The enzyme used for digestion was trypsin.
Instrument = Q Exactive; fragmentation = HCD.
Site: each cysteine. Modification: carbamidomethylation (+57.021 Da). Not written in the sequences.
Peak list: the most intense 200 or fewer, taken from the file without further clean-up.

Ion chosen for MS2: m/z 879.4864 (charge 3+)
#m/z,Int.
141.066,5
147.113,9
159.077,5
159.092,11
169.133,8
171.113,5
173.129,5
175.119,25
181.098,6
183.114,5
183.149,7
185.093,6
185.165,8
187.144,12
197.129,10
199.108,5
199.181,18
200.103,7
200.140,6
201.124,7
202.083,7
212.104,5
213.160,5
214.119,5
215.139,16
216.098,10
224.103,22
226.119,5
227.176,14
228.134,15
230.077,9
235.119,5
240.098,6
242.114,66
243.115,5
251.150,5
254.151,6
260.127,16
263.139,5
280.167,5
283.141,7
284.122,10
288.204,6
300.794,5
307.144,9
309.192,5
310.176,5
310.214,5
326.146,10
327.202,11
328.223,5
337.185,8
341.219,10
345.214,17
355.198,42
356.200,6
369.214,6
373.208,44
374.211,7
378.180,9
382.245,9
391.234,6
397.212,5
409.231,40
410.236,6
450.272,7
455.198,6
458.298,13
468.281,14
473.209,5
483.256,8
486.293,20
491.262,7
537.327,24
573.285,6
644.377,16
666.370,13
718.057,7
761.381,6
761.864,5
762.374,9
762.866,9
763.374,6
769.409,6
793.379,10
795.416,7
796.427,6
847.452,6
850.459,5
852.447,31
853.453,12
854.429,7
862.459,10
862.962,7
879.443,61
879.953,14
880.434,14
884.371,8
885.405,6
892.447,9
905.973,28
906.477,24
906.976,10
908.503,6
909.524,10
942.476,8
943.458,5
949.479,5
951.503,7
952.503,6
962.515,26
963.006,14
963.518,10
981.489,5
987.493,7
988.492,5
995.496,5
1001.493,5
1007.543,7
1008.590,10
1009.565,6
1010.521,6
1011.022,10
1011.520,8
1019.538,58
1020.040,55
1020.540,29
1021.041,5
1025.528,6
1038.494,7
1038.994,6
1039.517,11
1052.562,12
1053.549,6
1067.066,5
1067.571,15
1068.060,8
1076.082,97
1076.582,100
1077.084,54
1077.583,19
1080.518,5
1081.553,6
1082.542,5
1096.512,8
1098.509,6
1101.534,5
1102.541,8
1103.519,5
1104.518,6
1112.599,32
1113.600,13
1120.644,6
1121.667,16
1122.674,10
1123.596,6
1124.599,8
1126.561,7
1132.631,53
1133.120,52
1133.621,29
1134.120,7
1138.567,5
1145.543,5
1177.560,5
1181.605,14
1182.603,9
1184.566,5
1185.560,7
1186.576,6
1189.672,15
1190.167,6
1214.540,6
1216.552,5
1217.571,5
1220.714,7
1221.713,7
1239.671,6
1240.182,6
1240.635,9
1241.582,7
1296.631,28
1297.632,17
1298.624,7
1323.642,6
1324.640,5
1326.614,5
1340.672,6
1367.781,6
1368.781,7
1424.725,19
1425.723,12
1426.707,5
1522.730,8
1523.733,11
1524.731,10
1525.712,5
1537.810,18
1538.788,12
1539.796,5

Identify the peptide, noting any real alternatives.
GTTLIINLSSVLKDETVWEKPHR [almost certain]

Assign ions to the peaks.
141.07 [b2-18]; 159.08 [b2]; 159.09 [immonium W]; 173.13 [internal LS-28]; 175.12 [y1]; 183.11 [internal LS-18]; 185.17 [internal VL-28]; 187.14 [internal TL-28]; 197.13 [internal TL-18]; 199.18 [internal LI-28]; 200.14 [internal IN-28]; 201.12 [internal LS]; 213.16 [internal VL]; 215.14 [internal TL]; 227.18 [internal LI]; 228.13 [internal IN]; 235.12 [internal PH]; 242.11 [b3-18]; 243.12 [b3-18 isotope]; 260.13 [b3]; 310.21 [internal TLI-18]; 328.22 [internal TLI]; 341.22 [internal IIN]; 345.21 [a4]; 355.20 [b4-18]; 356.20 [b4-18 isotope]; 373.21 [b4]; 374.21 [b4 isotope]; 409.23 [y3]; 410.24 [y3 isotope]; 458.30 [a5]; 468.28 [b5-18]; 486.29 [b5]; 537.33 [y4]; 666.37 [y5]; 769.41 [y12(2+)]; 852.45 [y6]; 853.45 [y6 isotope]; 862.46 [y14(2+)]; 862.96 [y14(2+) isotope]; 905.97 [y15(2+)]; 906.48 [y15(2+) isotope]; 906.98 [y15(2+) 2nd isotope]; 962.52 [y16(2+)]; 1011.02 [y17-17(2+)]; 1011.52 [y17-17(2+) isotope]; 1019.54 [y17(2+)]; 1020.04 [y17(2+) isotope]; 1020.54 [y17(2+) 2nd isotope]; 1021.04 [y17(2+) 3rd isotope]; 1052.56 [y8]; 1067.07 [y18-18(2+)]; 1067.57 [y18-17(2+)]; 1076.08 [y18(2+)]; 1076.58 [y18(2+) isotope]; 1077.08 [y18(2+) 2nd isotope]; 1077.58 [y18(2+) 3rd isotope]; 1132.63 [y19(2+)]; 1181.61 [y9]; 1182.60 [y9 isotope]; 1296.63 [y10]; 1297.63 [y10 isotope]; 1298.62 [y10 2nd isotope]; 1424.73 [y11]; 1425.72 [y11 isotope]; 1537.81 [y12]

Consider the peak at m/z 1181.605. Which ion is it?
Ion: y9. m/z: 1181.605. Corresponds to the last 9 residues (ETVWEKPHR), charge 1+.